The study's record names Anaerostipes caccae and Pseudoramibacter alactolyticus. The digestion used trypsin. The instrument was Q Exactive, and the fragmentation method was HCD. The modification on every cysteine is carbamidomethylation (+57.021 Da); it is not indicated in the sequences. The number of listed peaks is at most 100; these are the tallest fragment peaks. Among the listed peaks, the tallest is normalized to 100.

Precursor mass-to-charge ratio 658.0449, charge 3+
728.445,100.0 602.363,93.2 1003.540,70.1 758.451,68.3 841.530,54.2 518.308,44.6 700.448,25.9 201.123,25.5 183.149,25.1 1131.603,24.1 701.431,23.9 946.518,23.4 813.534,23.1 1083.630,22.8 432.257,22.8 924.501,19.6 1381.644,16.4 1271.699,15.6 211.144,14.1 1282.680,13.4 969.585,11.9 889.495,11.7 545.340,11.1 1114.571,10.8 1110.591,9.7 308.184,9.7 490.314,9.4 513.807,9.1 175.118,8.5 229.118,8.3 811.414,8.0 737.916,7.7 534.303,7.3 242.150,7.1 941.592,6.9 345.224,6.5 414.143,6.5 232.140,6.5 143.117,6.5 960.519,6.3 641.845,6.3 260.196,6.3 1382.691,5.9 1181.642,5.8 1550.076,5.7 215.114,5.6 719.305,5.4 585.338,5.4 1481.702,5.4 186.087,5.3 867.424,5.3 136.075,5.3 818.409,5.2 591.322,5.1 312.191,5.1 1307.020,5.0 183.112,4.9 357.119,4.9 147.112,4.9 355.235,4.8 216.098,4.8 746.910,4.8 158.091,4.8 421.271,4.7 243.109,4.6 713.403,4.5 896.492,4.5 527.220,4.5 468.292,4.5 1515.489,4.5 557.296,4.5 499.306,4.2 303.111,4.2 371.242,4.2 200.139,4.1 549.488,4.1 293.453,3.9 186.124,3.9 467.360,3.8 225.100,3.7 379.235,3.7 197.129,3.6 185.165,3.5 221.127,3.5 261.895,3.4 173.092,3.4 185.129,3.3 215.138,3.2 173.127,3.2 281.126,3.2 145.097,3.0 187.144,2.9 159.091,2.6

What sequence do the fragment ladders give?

The precursor at m/z 658.0449, charge 3+, has a neutral mass of 1971.113 Da.

y-ion series, C-terminus onward, starting at 19.018 (water plus a proton):
y1 175.118: +156.100 = R
y2 232.140: +57.022 = G
y3 345.224: +113.084 = L/I
y4 432.257: +87.033 = S
y5 545.340: +113.083 = L/I
y6 602.363: +57.023 = G
y7 701.431: +99.068 = V
y8 758.451: +57.020 = G
y9 889.495: +131.044 = M
y10 946.518: +57.023 = G
y11 1003.540: +57.022 = G
y12 1131.603: +128.063 = Q
Going from the last y ion to the whole peptide (MH+): 840.52 = an open gap

b ladder, read from the N-terminal end, beginning with a proton (1.007):
b 371.242: +370.235 = an open gap
b 518.308: +147.066 = F
b 728.445: +210.137 = perhaps L/I + P (order unknown)
b 841.530: +113.085 = L/I
b 969.585: +128.055 = Q
b 1083.630: +114.045 = maybe N, or G + G
b 1271.699: +188.069 = perhaps G + M, or S + T (order unknown)

These steps get as far as {370.235}F{210.137}LQGGMGVGLSLGR, leaving the gaps open. L = Leu or Ile.

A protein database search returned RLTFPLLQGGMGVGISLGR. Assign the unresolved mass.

The gap of 370.235 is RLT, calculated 370.233.
The gap of 210.137 is PL, calculated 210.137.
Calculated mass 1971.109 Da; observed 1971.113 Da.

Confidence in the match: near certain, 99%
Peak identities: 728.445: b6 | 602.363: y6 | 1003.540: y11 | 758.451: y8 | 841.530: b7 | 518.308: b4 | 700.448: a6 | 201.123: internal-IS | 183.149: internal-PL-CO | 1131.603: y12 | 701.431: y7 | 946.518: y10 | 813.534: a7 | 1083.630: b10 | 432.257: y4 | 1271.699: b12 | 211.144: internal-PL | 969.585: b8 | 889.495: y9 | 545.340: y5 | 1114.571: y12-NH3 | 308.184: b5++ | 490.314: a4 | 513.807: b9++ | 175.118: y1 | 242.150: internal-LQ | 941.592: a8 | 345.224: y3 | 232.140: y2 | 215.114: y2-NH3 | 585.338: y6-NH3 | 186.087: internal-QG | 183.112: internal-IS-H2O | 355.235: internal-LLQ | 158.091: y1-NH3 | 421.271: b7++ | 243.109: internal-QGG | 557.296: y12-H2O++ | 303.111: internal-GGMG | 371.242: b3 | 186.124: b3++ | 197.129: internal-LT-H2O | 215.138: internal-LT | 173.127: internal-IS-CO | 187.144: internal-LT-CO